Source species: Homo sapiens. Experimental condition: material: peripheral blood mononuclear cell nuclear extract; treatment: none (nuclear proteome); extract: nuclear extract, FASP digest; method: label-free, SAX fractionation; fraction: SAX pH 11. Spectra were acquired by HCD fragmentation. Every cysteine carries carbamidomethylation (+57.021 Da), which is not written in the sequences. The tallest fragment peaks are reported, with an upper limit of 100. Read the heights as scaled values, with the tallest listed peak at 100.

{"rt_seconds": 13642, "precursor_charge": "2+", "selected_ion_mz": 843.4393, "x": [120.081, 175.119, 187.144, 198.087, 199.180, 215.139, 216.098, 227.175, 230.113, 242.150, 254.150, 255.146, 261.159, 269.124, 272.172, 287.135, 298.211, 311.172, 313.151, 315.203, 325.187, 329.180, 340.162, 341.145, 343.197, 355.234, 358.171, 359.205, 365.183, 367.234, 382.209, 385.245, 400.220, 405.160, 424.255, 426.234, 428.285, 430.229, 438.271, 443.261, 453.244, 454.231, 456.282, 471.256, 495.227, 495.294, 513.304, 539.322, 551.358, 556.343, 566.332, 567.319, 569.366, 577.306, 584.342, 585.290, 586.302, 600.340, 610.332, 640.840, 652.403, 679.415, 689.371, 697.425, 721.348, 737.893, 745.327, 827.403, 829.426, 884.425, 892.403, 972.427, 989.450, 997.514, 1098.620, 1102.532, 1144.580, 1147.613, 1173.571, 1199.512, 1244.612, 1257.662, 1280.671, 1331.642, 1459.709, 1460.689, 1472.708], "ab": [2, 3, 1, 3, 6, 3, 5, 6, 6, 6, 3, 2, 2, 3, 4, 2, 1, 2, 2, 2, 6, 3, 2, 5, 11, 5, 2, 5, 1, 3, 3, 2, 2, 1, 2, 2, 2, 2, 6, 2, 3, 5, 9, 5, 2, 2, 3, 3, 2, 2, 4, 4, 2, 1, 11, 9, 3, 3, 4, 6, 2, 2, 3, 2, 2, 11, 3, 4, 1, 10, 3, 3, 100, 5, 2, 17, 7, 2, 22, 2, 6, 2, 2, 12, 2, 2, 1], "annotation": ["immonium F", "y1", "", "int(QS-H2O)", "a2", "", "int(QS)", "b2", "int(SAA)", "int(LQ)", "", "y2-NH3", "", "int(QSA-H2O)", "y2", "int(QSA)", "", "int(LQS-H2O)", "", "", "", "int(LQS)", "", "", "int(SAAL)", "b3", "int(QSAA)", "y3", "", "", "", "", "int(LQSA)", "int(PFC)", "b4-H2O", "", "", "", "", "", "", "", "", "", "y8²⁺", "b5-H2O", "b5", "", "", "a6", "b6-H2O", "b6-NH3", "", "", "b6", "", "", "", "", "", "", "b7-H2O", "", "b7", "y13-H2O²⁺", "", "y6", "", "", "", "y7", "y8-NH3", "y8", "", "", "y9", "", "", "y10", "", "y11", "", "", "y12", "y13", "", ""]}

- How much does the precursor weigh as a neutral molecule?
  1684.864 Da, the result of (m/z minus 1.00728) times 2.

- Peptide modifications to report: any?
  No, there is none to report.

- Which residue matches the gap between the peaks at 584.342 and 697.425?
  A difference of 113.083 is observed; it matches leucine or isoleucine (L/I), residue mass 113.084.

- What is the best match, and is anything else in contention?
  ILQSAALPFCPESPR - high, 99%